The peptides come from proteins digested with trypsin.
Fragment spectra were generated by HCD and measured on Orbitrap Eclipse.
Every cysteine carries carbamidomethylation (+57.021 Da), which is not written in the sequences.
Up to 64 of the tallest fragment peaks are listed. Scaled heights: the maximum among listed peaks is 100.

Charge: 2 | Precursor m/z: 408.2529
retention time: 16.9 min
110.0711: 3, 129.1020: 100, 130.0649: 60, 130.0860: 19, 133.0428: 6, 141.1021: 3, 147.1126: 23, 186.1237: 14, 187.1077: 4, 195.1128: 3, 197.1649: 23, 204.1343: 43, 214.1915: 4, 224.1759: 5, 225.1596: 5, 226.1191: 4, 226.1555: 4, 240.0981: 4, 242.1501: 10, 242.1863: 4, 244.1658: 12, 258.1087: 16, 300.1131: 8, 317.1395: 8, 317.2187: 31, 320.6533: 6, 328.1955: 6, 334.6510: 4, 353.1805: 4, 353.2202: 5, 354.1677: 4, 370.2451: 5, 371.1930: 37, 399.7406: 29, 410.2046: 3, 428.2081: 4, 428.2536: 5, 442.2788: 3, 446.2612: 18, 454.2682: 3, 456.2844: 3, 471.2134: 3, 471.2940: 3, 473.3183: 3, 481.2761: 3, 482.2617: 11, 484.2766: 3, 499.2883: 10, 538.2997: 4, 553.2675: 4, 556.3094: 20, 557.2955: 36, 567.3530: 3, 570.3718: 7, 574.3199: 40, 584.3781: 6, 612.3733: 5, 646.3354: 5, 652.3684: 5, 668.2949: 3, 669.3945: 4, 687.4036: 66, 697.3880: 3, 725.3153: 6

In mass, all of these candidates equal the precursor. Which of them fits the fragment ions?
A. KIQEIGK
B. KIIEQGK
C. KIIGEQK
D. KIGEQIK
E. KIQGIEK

Answer: A
Per candidate, the matched b and y ions number 11 for A, 7 for B, 5 for C, 7 for D and 7 for E.

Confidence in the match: 99%
Annotated peaks: [(129.1020, "y1-H2O"), (130.0860, "y1-NH3"), (147.1126, "y1"), (186.1237, "y2-H2O"), (187.1077, "y2-NH3"), (204.1343, "y2"), (214.1915, "a2"), (224.1759, "b2-H2O"), (225.1596, "b2-NH3"), (240.0981, "int. QE-H2O"), (242.1501, "int. IQ"), (242.1863, "b2"), (258.1087, "int. QE"), (317.2187, "y3"), (353.1805, "int. IQE-H2O"), (353.2202, "b3-NH3"), (370.2451, "b3"), (371.1930, "int. IQE"), (399.7406, "p-NH3^2+"), (428.2536, "y4-H2O"), (446.2612, "y4"), (471.2940, "a4"), (481.2761, "b4-H2O"), (482.2617, "b4-NH3"), (484.2766, "int. IQEI"), (499.2883, "b4"), (556.3094, "y5-H2O"), (557.2955, "y5-NH3"), (574.3199, "y5"), (584.3781, "a5"), (612.3733, "b5"), (652.3684, "b6-NH3"), (669.3945, "b6"), (687.4036, "y6")]